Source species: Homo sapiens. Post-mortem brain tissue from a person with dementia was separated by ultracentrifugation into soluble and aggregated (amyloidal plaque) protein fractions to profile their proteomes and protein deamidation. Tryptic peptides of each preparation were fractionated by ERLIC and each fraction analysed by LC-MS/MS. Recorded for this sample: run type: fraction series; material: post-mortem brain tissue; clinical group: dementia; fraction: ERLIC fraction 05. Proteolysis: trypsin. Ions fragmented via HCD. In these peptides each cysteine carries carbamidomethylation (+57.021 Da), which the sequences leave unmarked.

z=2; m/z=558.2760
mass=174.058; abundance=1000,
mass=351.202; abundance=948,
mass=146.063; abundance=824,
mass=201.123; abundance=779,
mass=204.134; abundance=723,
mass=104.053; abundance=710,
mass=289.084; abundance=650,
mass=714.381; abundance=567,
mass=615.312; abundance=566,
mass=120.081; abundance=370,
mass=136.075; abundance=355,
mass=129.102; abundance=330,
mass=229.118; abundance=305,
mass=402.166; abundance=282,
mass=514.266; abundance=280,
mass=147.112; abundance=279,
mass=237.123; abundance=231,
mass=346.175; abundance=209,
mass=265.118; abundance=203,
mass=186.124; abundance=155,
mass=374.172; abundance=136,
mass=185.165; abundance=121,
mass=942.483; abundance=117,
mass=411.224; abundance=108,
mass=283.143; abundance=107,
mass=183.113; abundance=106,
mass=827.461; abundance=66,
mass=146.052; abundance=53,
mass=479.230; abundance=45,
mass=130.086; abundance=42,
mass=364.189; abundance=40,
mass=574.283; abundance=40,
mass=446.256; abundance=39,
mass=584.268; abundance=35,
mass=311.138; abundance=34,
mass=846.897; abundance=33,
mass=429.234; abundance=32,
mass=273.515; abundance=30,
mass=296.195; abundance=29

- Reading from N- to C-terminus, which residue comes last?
  Lysine, K.

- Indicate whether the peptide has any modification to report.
  Yes. On the peptide: acetylation on the N-terminus.

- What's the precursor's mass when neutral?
  From (m/z − 1.00728) × 2 we get 1114.537 Da.

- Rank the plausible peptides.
  [Acetyl]-MDLVTYFGK - secure

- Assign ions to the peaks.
  147.112 y1, 204.134 y2, 351.202 y3, 514.266 y4, 615.312 y5, 714.381 y6, 827.461 y7, 942.483 y8, 174.058 b1, 289.084 b2, 402.166 b3, 129.102 y1-H2O, 130.086 y1-NH3, 186.124 y2-H2O, 584.268 b5-H2O, 146.063 a1, 374.172 a3, 183.113 int(VT-H2O), 201.123 int(VT), 229.118 int(DL), 237.123 int(TY-CO), 265.118 int(TY), 283.143 int(YF-CO), 311.138 int(YF), 346.175 int(VTY-H2O), 364.189 int(VTY), 429.234 int(DLVT), 104.053 M immonium, 120.081 F immonium, 136.075 Y immonium

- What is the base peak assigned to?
  m/z 174.058 represents b1, namely the first residue (M), charge 1+.

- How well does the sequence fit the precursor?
  Theoretical m/z = 558.2757, thus error = +0.5 ppm.